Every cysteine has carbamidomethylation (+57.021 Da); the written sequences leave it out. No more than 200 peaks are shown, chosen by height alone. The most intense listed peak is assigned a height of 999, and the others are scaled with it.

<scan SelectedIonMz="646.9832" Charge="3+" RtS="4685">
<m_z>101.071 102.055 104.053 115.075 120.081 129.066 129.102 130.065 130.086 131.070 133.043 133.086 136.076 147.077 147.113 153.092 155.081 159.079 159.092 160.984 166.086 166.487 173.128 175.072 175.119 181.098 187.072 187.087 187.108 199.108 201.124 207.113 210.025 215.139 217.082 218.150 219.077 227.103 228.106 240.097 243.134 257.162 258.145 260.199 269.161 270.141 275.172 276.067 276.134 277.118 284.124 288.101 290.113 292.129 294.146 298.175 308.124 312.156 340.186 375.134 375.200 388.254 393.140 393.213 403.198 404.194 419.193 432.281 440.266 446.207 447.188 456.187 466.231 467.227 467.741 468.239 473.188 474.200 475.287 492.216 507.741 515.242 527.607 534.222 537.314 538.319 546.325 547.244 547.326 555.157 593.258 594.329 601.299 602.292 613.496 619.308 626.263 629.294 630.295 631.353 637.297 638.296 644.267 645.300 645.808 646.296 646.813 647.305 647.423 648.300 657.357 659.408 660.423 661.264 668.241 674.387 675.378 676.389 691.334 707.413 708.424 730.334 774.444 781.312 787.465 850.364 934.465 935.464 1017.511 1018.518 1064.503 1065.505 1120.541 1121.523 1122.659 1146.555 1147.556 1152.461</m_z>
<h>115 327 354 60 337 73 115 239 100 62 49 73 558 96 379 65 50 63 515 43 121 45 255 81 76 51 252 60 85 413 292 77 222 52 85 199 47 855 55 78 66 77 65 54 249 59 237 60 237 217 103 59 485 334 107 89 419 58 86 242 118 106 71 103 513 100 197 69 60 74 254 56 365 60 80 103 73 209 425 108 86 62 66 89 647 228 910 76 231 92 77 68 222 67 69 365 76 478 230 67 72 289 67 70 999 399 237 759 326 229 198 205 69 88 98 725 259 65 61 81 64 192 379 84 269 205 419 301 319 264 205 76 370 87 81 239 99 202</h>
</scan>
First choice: SSMSVTSLEDDLQASIQK, 99%
PTMs: none
Elemental formula: C79H135N21O33S
Calculated monoisotopic mass: 1937.9252 Da
Mass error: +1.3 ppm
Matched intensity: 26%
Bond coverage: 13 of 17
Protein's organism: Rattus norvegicus
Neutral mass: 1937.928 Da
Stretches of unproven order: M3-S4, S7-L8
Identified fragments: Q immonium (101.071); E immonium (102.055); M immonium (104.053); y1-H2O (129.102); y1-NH3 (130.086); a2 (147.077); y1 (147.113); b2 (175.072); y2-H2O (257.162); y2-NH3 (258.145); y2 (275.172); b3-H2O (288.101); b4-H2O (375.134); y3 (388.254); b4 (393.140); internal-MSVT (419.193); internal-LEDD (473.188); b5-H2O (474.200); y4 (475.287); b5 (492.216); y5 (546.325); y5 M+1 (547.326); b6 (593.258); y6-NH3 (657.357); y6 (674.387); y7 (787.465); y9 (1017.511); y9 M+1 (1018.518); y10 (1146.555); y10 M+1 (1147.556); b11 (1152.461)

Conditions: The analysed material came from Rattus norvegicus. Cleavage enzyme: trypsin. MS2 fragmentation method: HCD.